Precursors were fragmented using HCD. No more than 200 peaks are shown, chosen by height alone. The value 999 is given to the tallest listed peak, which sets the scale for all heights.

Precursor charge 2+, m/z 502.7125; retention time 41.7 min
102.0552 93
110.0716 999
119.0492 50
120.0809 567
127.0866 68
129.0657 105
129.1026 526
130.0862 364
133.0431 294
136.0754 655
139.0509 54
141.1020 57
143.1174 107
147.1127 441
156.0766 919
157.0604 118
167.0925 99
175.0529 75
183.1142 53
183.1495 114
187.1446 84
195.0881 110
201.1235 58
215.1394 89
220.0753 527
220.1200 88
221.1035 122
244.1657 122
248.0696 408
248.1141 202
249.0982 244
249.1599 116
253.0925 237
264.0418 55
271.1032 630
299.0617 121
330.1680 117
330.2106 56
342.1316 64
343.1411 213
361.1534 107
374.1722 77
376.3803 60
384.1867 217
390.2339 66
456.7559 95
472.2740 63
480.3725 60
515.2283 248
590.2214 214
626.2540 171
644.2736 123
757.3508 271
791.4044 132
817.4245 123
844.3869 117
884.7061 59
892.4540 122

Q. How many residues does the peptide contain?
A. Length: 8 residues.

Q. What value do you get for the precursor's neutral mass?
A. 1003.410 Da. Working: subtract the proton mass 1.00728 from the m/z, then multiply by 2.

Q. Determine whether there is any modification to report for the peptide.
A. Yes. Present: carbamidomethylation on C1.

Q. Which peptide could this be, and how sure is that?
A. C(+57.02)SLEMIDH
How sure: 0.99
Other contenders: none found

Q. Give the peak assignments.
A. 156.0766: y1 +H | 271.1032: y2 +D | 384.1867: y3 +I | 515.2283: y4 +M | 644.2736: y5 +E | 757.3508: y6 +L | 844.3869: y7 +S | 248.0696: b2 +C(+57.02)S | 361.1534: b3 +L | 253.0925: y2-H2O | 626.2540: y5-H2O | 343.1411: b3-H2O | 133.0431: a1 | 220.0753: a2 | 183.1142: internal SL-H2O | 201.1235: internal SL | 330.1680: internal SLE | 374.1722: internal LEM | 102.0552: immonium E | 110.0716: immonium H